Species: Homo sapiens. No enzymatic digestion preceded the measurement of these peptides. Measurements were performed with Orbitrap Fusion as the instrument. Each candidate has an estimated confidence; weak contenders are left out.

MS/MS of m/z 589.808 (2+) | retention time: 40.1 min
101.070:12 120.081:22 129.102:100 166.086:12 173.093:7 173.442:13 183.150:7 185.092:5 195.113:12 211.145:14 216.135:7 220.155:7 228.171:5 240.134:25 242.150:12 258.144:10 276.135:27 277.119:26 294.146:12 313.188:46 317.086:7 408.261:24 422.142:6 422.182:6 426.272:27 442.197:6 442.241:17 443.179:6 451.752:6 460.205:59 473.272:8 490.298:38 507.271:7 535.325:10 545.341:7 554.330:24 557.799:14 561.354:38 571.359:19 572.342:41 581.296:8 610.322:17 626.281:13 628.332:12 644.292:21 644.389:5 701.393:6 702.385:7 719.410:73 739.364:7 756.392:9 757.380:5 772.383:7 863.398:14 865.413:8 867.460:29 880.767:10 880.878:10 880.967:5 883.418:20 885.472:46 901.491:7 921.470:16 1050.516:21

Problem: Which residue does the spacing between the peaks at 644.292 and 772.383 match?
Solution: Gap 128.091: lysine (K), residue mass 128.095.

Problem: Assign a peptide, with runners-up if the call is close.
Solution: KESDPSKLQF
Est. probability: 99%
Not ruled out: none close

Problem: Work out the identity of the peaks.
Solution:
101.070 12 immonium Q
120.081 22 immonium F
129.102 100 unassigned
166.086 12 y1
173.093 7 unassigned
173.442 13 unassigned
183.150 7 unassigned
185.092 5 unassigned
195.113 12 unassigned
211.145 14 unassigned
216.135 7 unassigned
220.155 7 unassigned
228.171 5 unassigned
240.134 25 b2-H2O
242.150 12 unassigned
258.144 10 b2
276.135 27 y2-H2O
277.119 26 y2-NH3
294.146 12 y2
313.188 46 internal-PSK
317.086 7 unassigned
408.261 24 unassigned
422.142 6 unassigned
422.182 6 unassigned
426.272 27 internal-PSKL
442.197 6 b4-H2O
442.241 17 unassigned
443.179 6 b4-NH3
451.752 6 unassigned
460.205 59 b4
473.272 8 unassigned
490.298 38 unassigned
507.271 7 b9++
535.325 10 y4
545.341 7 unassigned
554.330 24 internal-PSKLQ
557.799 14 unassigned
561.354 38 unassigned
571.359 19 unassigned
572.342 41 unassigned
581.296 8 prec-NH3++
610.322 17 unassigned
626.281 13 b6-H2O
628.332 12 unassigned
644.292 21 b6
644.389 5 unassigned
701.393 6 y6-H2O
702.385 7 y6-NH3
719.410 73 y6
739.364 7 unassigned
756.392 9 unassigned
757.380 5 unassigned
772.383 7 b7
863.398 14 unassigned
865.413 8 unassigned
867.460 29 b8-H2O
880.767 10 unassigned
880.878 10 unassigned
880.967 5 unassigned
883.418 20 unassigned
885.472 46 b8
901.491 7 unassigned
921.470 16 y8
1050.516 21 y9

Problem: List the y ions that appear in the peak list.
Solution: y1, y2, y4, y6, y8 and y9.